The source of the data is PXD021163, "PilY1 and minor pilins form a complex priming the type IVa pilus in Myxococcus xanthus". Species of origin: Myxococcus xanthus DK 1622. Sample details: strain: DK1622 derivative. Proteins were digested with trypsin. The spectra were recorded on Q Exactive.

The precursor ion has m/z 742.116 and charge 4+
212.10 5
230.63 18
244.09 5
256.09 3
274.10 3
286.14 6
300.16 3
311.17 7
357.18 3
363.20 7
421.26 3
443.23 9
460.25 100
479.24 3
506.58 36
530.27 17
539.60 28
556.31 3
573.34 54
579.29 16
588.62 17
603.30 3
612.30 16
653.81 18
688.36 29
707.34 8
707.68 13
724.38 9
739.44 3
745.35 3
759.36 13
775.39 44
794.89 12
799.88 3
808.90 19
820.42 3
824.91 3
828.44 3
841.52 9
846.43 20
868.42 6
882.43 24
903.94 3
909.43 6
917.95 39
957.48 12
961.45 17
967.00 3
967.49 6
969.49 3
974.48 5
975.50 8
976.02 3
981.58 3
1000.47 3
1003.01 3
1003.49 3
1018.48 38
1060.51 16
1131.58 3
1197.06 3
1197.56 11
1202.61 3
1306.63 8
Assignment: ADKYTLQHPDHPNVFALGDASDLPTSR
Reliability: 99%
Share of listed intensity explained: 86%
Bond coverage: 16 of 26
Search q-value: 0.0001
Precursor neutral mass: 2964.435 Da
Residues the ladder does not order: A1-T5, L6-Q7, P9-H11, P12-N13, T25-R27
Fragment annotation: 460.25: y4, 573.34: y5, 775.39: y7, 917.95: b16^2+, 1018.48: y10, 506.58: b13^3+, 688.36: y6, 539.60: b14^3+, 882.43: b15^2+, 846.43: y8, 808.90: b14^2+, 230.63: y4^2+, 653.81: b11^2+, 961.45: y9, 588.62: b15^3+, 612.30: b16^3+, 1060.51: b19^2+, 579.29: b5, 707.68: b19^3+ isotope, 759.36: b13^2+, 957.48: b8, 443.23: y4-NH3, 707.34: b19^3+, 1306.63: b11, 311.17: PNV internal, 363.20: y3, 868.42: b24^3+, 909.43: b16-NH3^2+, 286.14: LGD internal, 974.48: b17^2+, 244.09: GDA internal, 212.10: PN internal, 1000.47: y10-H2O, 274.10: DAS internal, 1197.06: b22^2+, 1131.58: y11, 1202.61: y12, 479.24: b8^2+, 256.09: DAS-H2O internal, 1003.01: b18^2+, 799.88: b14-H2O^2+, 820.42: b7, 556.31: y5-NH3, 357.18: ALGD internal